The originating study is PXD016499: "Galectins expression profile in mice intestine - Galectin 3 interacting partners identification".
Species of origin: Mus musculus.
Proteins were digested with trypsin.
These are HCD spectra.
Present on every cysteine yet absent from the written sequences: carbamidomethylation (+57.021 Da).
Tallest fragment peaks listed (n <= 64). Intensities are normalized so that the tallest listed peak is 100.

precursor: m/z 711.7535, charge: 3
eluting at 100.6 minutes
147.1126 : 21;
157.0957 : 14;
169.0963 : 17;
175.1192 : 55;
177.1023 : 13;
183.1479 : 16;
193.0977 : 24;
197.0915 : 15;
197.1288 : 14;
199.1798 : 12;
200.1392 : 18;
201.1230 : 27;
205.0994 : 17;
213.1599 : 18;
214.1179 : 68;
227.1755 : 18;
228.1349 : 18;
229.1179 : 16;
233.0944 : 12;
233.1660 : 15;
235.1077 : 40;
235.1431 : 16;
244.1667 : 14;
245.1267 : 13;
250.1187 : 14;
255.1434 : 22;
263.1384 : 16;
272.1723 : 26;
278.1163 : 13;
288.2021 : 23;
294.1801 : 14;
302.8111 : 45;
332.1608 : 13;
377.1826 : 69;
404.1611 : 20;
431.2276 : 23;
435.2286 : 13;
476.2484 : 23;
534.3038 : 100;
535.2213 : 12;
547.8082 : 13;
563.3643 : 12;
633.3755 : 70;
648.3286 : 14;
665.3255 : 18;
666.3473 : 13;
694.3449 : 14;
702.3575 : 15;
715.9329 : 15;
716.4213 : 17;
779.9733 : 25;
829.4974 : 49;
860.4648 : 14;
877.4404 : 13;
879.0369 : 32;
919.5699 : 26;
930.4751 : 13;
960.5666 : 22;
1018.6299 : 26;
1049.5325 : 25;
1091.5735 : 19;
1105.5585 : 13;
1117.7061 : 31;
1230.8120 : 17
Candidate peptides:
- VNYVVQEAIVVIKDIFRK 99%
Modified residues: none
Formula: C100H165N25O26
Calculated monoisotopic mass: 2132.2358 Da
Mass error: +1.4 ppm
Explained intensity: 29%
Bond coverage: 10 of 17
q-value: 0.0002
Protein match: AP-1 complex subunit beta-1 (Ap1b1, O35643)
Location: 403-420
Precursor neutral mass: 2132.239 Da
Order not shown by the fragments: V1-N2, E7-I9, I12-D14, I15-R17
Explained peaks: {"y1": 147.1126, "b2-NH3": 197.0915, "b2": 214.1179, "b3": 377.1826, "b4": 476.2484, "y4": 563.3643, "y12 2+": 715.9329, "y13 2+": 779.9733, "y14 2+": 829.4974, "y15 2+": 879.0369, "y7": 919.5699, "y16 2+": 960.5666, "y8": 1018.6299, "y9": 1117.7061}